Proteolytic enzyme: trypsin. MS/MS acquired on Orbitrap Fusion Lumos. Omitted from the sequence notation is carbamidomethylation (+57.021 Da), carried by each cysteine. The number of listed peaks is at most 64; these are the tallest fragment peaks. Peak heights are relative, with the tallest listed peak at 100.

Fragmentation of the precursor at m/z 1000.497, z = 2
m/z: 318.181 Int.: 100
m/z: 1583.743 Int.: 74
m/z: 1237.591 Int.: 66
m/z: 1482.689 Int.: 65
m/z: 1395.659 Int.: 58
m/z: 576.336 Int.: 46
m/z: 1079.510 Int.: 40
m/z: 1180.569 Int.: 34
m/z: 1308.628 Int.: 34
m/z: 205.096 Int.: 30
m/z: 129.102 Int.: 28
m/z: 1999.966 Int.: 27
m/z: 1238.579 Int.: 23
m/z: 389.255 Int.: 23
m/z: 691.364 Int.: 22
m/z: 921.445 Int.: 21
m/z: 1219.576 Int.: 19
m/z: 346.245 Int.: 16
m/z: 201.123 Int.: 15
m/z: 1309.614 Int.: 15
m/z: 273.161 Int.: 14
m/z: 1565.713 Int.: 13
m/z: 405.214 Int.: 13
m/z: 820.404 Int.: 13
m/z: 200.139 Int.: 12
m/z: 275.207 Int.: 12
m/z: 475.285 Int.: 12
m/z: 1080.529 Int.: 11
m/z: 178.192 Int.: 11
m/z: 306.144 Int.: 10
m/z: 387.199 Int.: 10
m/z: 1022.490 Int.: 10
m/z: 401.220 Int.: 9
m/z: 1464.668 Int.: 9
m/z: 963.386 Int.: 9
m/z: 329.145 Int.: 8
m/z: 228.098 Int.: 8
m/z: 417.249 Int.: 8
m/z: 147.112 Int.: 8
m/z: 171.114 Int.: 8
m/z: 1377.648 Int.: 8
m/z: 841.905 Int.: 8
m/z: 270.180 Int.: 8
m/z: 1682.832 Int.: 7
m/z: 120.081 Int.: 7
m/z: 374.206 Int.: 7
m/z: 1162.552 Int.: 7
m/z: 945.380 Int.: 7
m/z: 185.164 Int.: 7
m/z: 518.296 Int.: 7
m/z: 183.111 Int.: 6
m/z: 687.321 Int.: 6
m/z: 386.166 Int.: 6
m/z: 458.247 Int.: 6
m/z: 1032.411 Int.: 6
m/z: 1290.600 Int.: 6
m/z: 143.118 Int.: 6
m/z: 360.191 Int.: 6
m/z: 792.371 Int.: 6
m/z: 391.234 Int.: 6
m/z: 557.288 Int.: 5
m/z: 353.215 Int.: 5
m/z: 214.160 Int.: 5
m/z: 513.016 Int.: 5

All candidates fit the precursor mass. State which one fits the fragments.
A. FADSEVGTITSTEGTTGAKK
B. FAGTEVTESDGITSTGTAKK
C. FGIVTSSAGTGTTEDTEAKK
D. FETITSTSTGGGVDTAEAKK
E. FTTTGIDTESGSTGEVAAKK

C, that is, FGIVTSSAGTGTTEDTEAKK. The number of matched b and y ions is 3 for A, 3 for B, 24 for C, 5 for D and 3 for E.

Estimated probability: 99%
Assignments:
ion	m/z
immonium F	120.081
y1-H2O+	129.102
internal GI-CO	143.118
y1+	147.112
internal GI	171.114
internal VT-H2O	183.111
internal AK	200.139
internal VT	201.123
b2+	205.096
internal GIV	270.180
y2+	275.207
b3+	318.181
y3+	346.245
a4+	389.255
b4+	417.249
y4+	475.285
b5+	518.296
y5+	576.336
y6+	691.364
y16++	792.371
b9+	820.404
y17++	841.905
y8+	921.445
y9+	1022.490
y10+	1079.510
b13+	1180.569
y12-H2O+	1219.576
y12+	1237.591
y13-H2O+	1290.600
y13+	1308.628
b14+	1309.614
y14-H2O+	1377.648
y14+	1395.659
y15-H2O+	1464.668
y15+	1482.689
y16-H2O+	1565.713
y16+	1583.743
y17+	1682.832
precursor+	1999.966